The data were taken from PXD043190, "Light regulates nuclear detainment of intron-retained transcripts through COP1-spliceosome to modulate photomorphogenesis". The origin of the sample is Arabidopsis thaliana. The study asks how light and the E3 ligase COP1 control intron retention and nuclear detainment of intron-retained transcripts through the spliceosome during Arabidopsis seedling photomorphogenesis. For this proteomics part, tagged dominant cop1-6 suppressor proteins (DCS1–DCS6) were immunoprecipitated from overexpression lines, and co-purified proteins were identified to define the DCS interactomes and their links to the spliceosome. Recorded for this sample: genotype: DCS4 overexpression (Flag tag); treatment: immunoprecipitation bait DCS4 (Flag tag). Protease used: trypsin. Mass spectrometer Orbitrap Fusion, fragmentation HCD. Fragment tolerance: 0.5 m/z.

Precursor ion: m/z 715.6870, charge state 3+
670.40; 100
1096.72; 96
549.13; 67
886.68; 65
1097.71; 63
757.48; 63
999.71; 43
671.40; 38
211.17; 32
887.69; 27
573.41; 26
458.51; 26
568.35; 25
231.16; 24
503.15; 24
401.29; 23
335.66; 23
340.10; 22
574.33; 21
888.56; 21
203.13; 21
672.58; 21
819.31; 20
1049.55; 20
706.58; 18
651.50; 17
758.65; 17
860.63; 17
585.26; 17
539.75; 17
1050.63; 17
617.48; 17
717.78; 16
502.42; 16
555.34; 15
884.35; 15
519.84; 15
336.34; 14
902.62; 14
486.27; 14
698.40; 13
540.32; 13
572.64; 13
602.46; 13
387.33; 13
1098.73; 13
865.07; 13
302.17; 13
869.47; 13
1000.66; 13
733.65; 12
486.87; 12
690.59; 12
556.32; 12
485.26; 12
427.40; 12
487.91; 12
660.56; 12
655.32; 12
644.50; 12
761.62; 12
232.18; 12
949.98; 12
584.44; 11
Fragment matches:
- y3 +PER, 401.29
- y4 +T, 502.42
- y5 +A, 573.41
- y6 +P, 670.40
- y7 +S, 757.48
- y8 +E, 886.68
- y9 +L, 999.71
- y10 +P, 1096.72
- y10(2+), 549.13
- b2 +TE, 231.16
- b4 +VG, 387.33
- b8, 902.62
- b9 +F, 1049.55
- y5-H2O, 555.34
- y8-NH3, 869.47
- b7-H2O, 698.40
- a2, 203.13
- a3, 302.17
- y6 M+1, 671.40
- y7 M+1, 758.65
- y8 M+1, 887.69
- y9 M+1, 1000.66
- y10 M+1, 1097.71
Peptide candidates:
- TEVGLTDWFPLESPATPER: 99%
Mods: none | Elemental formula: C97H145N23O32 | Calculated monoisotopic mass: 2144.0426 Da | Error: -1.6 ppm | Cleavages seen: 11 of 18 | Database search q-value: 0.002 | Residues whose order the peaks leave open: T1-E2, V3-G4, L5-W8, P17-R19